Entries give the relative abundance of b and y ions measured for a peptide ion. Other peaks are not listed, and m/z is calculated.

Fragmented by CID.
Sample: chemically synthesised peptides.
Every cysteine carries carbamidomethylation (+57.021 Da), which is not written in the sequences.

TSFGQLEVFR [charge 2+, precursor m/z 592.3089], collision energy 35
	[175.1190, 3] y1
	[189.0870, 5] b2
	[322.1874, 28] y2
	[332.1949, 1] y5++
	[336.1554, 3] b3
	[393.1768, 3] b4
	[396.2242, 3] y6++
	[421.2558, 24] y3
	[424.7349, 1] y7++
	[498.2691, 100] y8++
	[521.2354, 10] b5
	[541.7851, 8] y9++
	[550.2984, 40] y4
	[634.3195, 13] b6
	[663.3824, 47] y5
	[763.3621, 8] b7
	[791.4410, 14] y6
	[848.4625, 55] y7
	[862.4305, 15] b8
	[995.5309, 30] y8
	[1009.4989, 6] b9
	[1082.5629, 1] y9

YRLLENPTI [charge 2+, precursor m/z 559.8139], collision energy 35
	[233.1496, 2] y2
	[320.1717, 4] b2
	[330.2024, 28] y3
	[338.1949, 1] b5++
	[395.2163, 1] b6++
	[433.2558, 2] b3
	[444.2453, 25] y4
	[478.2822, 1] y8++
	[494.2665, 100] b8++
	[546.3398, 7] b4
	[573.2878, 2] y5
	[675.3824, 20] b5
	[686.3719, 1] y6
	[789.4254, 45] b6
	[799.4560, 6] y7
	[886.4781, 1] b7
	[955.5571, 1] y8
	[987.5258, 8] b8

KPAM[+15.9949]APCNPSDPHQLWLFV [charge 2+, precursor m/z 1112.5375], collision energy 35
	[378.2387, 1] y3
	[444.2275, 1] b4
	[515.2646, 3] b5
	[564.3181, 2] y4
	[593.2550, 1] b11++
	[621.3193, 1] y10++
	[677.4021, 1] y5
	[710.3109, 3] b13++
	[772.3480, 2] b7
	[774.3401, 6] b14++
	[805.4607, 5] y6
	[806.8824, 1] y13++
	[830.8821, 15] b15++
	[886.3910, 12] b8
	[890.9274, 5] y15++
	[923.9218, 28] b16++
	[942.5196, 3] y7
	[964.4451, 3] y16++
	[980.4639, 48] b17++
	[983.4437, 1] b9
	[999.9637, 8] y17++
	[1039.5724, 81] y8
	[1048.4901, 3] y18++
	[1053.9980, 45] b18++
	[1070.4757, 5] b10
	[1154.5994, 2] y9
	[1185.5027, 100] b11
	[1241.6313, 1] y10
	[1338.6841, 8] y11
	[1419.6144, 7] b13
	[1452.7271, 2] y12
	[1547.6730, 2] b14
	[1660.7571, 6] b15
	[1709.8104, 4] y14
	[1780.8475, 2] y15
	[1927.8829, 1] y16